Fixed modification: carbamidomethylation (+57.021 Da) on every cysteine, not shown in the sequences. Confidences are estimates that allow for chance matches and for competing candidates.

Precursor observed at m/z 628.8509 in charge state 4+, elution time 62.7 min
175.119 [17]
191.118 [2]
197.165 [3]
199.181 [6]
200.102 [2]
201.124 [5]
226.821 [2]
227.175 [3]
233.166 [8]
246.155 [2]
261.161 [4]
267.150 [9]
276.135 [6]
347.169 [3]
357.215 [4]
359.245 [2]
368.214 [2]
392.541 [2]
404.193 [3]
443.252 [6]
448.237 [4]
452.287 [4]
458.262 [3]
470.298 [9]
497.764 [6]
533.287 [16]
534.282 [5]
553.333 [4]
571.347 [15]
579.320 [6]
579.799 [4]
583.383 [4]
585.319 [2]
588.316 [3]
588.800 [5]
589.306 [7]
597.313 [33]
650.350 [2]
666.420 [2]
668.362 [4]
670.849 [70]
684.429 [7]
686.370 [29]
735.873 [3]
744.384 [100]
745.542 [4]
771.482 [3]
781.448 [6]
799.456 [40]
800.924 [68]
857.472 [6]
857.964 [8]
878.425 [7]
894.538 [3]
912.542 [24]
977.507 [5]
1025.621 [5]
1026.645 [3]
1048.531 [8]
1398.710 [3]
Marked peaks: 175.119 y(1) | 246.155 y(2) | 359.245 y(3) | 579.320 y(5) | 368.214 y(6)(2+) | 448.237 y(7)(2+) | 497.764 y(8)(2+) | 533.287 y(9)(2+) | 597.313 y(10)(2+) | 670.849 y(11)(2+) | 744.384 y(12)(2+) | 800.924 y(13)(2+) | 534.282 y(13)(3+) | 857.472 y(14)(2+) | 357.215 b(3) | 470.298 b(4) | 571.347 b(5) | 686.370 b(6) | 799.456 b(7) | 912.542 b(8) | 1025.621 b(9) | 878.425 y(7)-NH3 | 977.507 y(8)-NH3 | 1048.531 y(9)-NH3 | 588.800 y(10)-NH3(2+) | 735.873 y(12)-NH3(2+) | 452.287 b(4)-H2O | 553.333 b(5)-H2O | 668.362 b(6)-H2O | 781.448 b(7)-H2O | 894.538 b(8)-H2O | 201.124 a(2) | 199.181 II-CO internal | 200.102 QA internal | 227.175 II internal | 233.166 IF-CO internal | 261.161 IF internal | 276.135 FQ internal | 347.169 FQA internal | 443.252 ITDI internal | 458.262 KITD internal | 589.306 y(10)-NH3(2+) iso1
Top hit: DLKITDIIIFFQAVCRGYLAR
Reliability: confident
Calculated mass: 2511.3672 Da; Mass error: +2.9 ppm; Bond coverage: 17 of 20; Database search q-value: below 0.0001; Taxon: Homo sapiens; Precursor neutral mass: 2511.374 Da; Order not shown by the fragments: D1-K3, G17-Y18

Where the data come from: Material from Homo sapiens was analysed. Protease used: trypsin. Fragment spectra were generated by HCD and measured on Orbitrap Exploris 240.